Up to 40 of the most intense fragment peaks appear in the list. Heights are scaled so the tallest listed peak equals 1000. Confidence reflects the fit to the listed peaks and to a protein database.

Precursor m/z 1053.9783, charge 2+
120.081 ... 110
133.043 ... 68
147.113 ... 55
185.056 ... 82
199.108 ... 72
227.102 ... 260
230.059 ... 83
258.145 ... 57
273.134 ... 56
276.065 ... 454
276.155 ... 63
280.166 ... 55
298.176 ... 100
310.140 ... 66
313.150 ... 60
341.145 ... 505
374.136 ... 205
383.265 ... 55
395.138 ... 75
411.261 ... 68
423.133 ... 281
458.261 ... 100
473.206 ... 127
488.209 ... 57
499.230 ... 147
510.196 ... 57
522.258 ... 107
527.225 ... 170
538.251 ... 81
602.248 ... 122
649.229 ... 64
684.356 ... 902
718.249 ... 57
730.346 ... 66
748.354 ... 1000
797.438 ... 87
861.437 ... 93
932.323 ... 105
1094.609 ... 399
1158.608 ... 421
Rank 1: C(+57.02)DFPENWPSLIPEM(+15.99)VEK
Certainty: 99%
PTMs: carbamidomethylation on C1 and oxidation on M14
Elemental formula: C94H139N21O30S2
Mass error: -0.8 ppm
Bonds covered: 9 of 16
Observed mass: 2105.942 Da
Stretches of unproven order: C1-D2, P4-E5, N6-W7, P8-L10, P12-E13, M14-V15
Ions assigned: 120.081 F immonium | 133.043 a1 | 147.113 y1 | 199.108 int(PE-CO) | 227.102 int(PE) | 258.145 y2-H2O | 276.065 b2 | 276.155 y2 | 280.166 int(PSL-H2O) | 298.176 int(PSL) | 341.145 int(PEN) | 374.136 int(PEM(+15.99)) | 395.138 a3 | 411.261 int(PSLI) | 423.133 b3 | 458.261 y4-CH4SO | 473.206 int(PEM(+15.99)V) | 488.209 int(FPEN) | 522.258 y4 | 527.225 int(PENW) | 602.248 int(PEM(+15.99)VE) | 649.229 b5 | 684.356 y6-CH4SO | 730.346 y6-H2O | 748.354 y6 | 797.438 y7-CH4SO | 861.437 y7 | 932.323 b7-NH3 | 1094.609 y10-CH4SO | 1158.608 y10

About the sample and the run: Species in the dataset: Spodoptera frugiperda and Trichoplusia ni. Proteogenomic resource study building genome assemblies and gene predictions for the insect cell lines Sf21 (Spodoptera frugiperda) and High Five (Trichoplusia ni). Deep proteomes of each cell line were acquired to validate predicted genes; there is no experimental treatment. Experimental condition: strain: Sf21; material: cells; extract: tryptic peptides, high pH reversed-phase prefractionated; method: MaxQuant Andromeda peak list, HCD FTMS. Digested with trypsin. Where isotope peaks gave a fragment's charge, it was converted to its singly charged m/z.